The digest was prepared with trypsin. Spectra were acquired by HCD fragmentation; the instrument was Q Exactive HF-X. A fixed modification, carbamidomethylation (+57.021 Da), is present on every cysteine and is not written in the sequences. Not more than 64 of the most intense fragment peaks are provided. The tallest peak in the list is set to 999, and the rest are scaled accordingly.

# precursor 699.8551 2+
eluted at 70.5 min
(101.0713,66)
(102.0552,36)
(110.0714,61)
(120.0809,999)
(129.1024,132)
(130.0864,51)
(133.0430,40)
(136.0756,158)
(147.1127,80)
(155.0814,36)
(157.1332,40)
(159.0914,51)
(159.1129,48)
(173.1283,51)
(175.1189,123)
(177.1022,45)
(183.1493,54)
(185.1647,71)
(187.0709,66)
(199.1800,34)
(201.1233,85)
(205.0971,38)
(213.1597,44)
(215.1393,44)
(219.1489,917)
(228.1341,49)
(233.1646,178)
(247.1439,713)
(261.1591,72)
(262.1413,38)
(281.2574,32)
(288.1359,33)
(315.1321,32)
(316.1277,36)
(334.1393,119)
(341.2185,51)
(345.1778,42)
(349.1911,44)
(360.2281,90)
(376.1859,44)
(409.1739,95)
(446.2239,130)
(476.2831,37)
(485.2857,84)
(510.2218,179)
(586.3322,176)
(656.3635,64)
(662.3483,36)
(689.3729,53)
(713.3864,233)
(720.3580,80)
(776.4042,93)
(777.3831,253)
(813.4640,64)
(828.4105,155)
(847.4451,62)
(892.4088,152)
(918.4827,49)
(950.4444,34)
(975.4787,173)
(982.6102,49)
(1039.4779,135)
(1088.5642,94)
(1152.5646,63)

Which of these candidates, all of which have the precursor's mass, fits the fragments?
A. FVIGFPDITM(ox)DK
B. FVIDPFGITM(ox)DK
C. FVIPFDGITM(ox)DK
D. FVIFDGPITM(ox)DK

It is D, FVIFDGPITM(ox)DK. Ion types: b and y; matched: 9 for A, 9 for B, 9 for C and 12 for D.

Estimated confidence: firm, 99%
Peak annotations:
F immonium 120.0809
y1-H2O 129.1024
y1-NH3 130.0864
y1 147.1127
int GP 155.0814
int VI-CO 185.1647
int VI 213.1597
int IT 215.1393
a2 219.1489
int IF-CO 233.1646
b2 247.1439
int IF 261.1591
y2 262.1413
y3-CH4SO 345.1778
b3 360.2281
int IFD 376.1859
y3 409.1739
y4-CH4SO 446.2239
y4 510.2218
y6-CH4SO 656.3635
y7-CH4SO 713.3864
y6 720.3580
b7 776.4042
y7 777.3831
y8-CH4SO 828.4105
y8 892.4088
y9-CH4SO 975.4787
y9 1039.4779
y10-CH4SO 1088.5642
y10 1152.5646